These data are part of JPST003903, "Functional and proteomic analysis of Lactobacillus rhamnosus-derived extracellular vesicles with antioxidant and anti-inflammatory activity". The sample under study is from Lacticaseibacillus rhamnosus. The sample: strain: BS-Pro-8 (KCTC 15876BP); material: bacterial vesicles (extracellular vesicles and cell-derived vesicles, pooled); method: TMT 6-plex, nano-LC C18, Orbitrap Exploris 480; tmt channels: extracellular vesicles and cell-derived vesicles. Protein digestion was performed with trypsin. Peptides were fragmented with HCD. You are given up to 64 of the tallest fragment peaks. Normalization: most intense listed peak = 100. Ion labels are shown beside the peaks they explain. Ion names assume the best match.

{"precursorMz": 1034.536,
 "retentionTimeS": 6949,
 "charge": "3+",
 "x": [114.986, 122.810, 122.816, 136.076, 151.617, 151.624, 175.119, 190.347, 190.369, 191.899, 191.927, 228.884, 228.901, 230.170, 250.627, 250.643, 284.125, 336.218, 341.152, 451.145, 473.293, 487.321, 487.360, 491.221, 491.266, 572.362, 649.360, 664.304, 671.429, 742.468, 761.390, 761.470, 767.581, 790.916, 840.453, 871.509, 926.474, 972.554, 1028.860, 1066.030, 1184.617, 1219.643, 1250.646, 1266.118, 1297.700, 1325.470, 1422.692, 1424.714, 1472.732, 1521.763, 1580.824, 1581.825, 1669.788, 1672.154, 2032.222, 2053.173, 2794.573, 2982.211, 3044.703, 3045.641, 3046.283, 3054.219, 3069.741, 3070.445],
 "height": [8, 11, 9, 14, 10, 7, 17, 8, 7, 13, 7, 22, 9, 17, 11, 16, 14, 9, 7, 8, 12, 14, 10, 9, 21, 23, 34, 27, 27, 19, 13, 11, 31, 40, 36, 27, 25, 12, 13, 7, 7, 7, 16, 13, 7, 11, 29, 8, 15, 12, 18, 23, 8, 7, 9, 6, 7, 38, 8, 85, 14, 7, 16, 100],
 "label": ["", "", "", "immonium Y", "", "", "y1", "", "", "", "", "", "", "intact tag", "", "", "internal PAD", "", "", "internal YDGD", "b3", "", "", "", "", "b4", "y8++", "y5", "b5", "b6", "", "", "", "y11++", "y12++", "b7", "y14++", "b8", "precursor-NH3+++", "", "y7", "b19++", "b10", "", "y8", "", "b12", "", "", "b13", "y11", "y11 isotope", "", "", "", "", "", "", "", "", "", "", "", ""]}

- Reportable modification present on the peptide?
  Yes, the peptide bears a TMT 6/10/11-plex tag on the N-terminus and a TMT 6/10/11-plex tag on K19.

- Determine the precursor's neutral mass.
  (m/z − 1.00728) × 3 = 3100.586 Da.

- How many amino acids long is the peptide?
  24 amino acid residues.

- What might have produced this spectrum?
  (+229.16)-SGVVVAETYDGDVPADIYK(+229.16)PYNDR
Conf.: 99%
Close rivals: n/a